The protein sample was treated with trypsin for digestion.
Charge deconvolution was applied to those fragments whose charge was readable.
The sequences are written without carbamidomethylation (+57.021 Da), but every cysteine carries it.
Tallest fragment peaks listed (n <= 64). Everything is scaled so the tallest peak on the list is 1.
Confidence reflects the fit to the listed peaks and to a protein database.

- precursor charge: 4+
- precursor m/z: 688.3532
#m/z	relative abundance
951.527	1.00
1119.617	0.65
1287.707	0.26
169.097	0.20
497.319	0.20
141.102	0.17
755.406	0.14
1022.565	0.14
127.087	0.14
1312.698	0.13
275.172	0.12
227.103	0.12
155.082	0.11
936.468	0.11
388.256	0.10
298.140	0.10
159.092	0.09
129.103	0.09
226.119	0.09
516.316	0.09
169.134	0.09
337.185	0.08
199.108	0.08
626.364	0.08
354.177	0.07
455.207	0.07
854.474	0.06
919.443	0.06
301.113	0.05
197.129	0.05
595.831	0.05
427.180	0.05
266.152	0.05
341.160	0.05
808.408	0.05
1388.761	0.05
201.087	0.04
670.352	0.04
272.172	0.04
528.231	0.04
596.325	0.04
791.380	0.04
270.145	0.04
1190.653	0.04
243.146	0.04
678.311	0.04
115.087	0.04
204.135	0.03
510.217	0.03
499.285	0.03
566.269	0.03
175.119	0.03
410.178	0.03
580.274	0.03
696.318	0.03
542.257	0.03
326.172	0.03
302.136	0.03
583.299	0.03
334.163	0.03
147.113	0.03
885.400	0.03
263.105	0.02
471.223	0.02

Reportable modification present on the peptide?
No reportable modification.

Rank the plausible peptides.
GPWNKPQQPEAETPAPAPVEEPKPR
Chance of being right: 99%
Also possible: none

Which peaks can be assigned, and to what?
175.119: y1; 272.172: y2; 497.319: y4; 626.364: y5; 755.406: y6; 854.474: y7; 951.527: y8; 1022.565: y9; 1119.617: y10; 1190.653: y11; 595.831: y11++; 1287.707: y12; 1388.761: y13; 155.082: b2; 341.160: b3; 455.207: b4; 583.299: b5; 808.408: b7; 936.468: b8; 566.269: b5-NH3; 791.380: b7-NH3; 919.443: b8-NH3; 127.087: a2; 141.102: internal PA-CO; 169.097: internal PA; 169.134: internal PV-CO; 197.129: internal PV; 199.108: internal TP; 201.087: internal EA; 226.119: internal PQ; 227.103: internal PE; 243.146: internal NK; 266.152: internal PAP; 270.145: internal TPA; 298.140: internal PEA; 302.136: internal AET; 326.172: internal PVE; 337.185: internal PAPA; 354.177: internal PQQ; 427.180: internal PEAE; 528.231: internal PEAET; 580.274: internal PQQPE; 159.092: imm. W

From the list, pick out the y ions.
y1, y2, y4, y5, y6, y7, y8, y9, y10, y11, y12 and y13.